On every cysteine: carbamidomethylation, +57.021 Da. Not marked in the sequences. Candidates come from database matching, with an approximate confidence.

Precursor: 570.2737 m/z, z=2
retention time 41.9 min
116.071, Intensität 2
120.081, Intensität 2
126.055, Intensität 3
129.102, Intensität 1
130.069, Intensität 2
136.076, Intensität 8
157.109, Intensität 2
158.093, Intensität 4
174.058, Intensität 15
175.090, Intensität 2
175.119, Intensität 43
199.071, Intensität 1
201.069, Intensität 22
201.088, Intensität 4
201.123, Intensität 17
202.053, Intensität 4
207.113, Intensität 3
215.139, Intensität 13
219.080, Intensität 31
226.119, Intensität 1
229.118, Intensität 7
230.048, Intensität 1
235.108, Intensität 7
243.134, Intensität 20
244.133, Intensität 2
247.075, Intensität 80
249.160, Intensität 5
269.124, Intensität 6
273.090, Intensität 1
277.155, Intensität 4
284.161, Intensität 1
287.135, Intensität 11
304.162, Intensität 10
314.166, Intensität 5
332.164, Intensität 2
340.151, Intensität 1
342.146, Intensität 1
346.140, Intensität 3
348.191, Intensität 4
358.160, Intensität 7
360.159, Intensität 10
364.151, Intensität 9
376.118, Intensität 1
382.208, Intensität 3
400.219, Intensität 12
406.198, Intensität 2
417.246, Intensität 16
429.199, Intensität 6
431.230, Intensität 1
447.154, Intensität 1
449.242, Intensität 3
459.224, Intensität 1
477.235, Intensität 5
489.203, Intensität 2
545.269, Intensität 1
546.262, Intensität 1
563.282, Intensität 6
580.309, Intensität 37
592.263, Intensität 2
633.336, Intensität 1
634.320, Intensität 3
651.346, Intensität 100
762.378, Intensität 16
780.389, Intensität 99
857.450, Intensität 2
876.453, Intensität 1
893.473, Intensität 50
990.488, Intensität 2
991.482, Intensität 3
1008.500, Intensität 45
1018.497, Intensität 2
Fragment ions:
175.119 y1
304.162 y2
417.246 y3
580.309 y4
651.346 y5
780.389 y6
893.473 y7
1008.500 y8
247.075 b2
360.159 b3
489.203 b4
157.109 y1-H2O
158.093 y1-NH3
287.135 y2-NH3
400.219 y3-NH3
563.282 y4-NH3
633.336 y5-H2O
634.320 y5-NH3
762.378 y6-H2O
876.453 y7-NH3
990.488 y8-H2O
991.482 y8-NH3
342.146 b3-H2O
219.080 a2
332.164 a3
201.088 EA internal
201.123 DI-CO internal
207.113 AY-CO internal
215.139 IE-CO internal
229.118 DI internal
235.108 AY internal
243.134 IE internal
249.160 YL-CO internal
277.155 YL internal
340.151 DIE-H2O internal
346.140 EAY-H2O internal
348.191 AYL internal
358.160 DIE internal
364.151 EAY internal
406.198 YLE internal
429.199 DIEA internal
477.235 IEAY internal
136.076 imm(Y)
Top hit: MDIEAYLER
Conf.: confident, 99%
Next best: none close
Chemical formula: C49H78N12O17S; Error: -0.0 ppm; Matched intensity: 89%; Cleavages seen: 8 of 8

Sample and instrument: Sample conditions: run type: standard. The method of fragmentation was HCD. Origin: chemical peptide synthesis.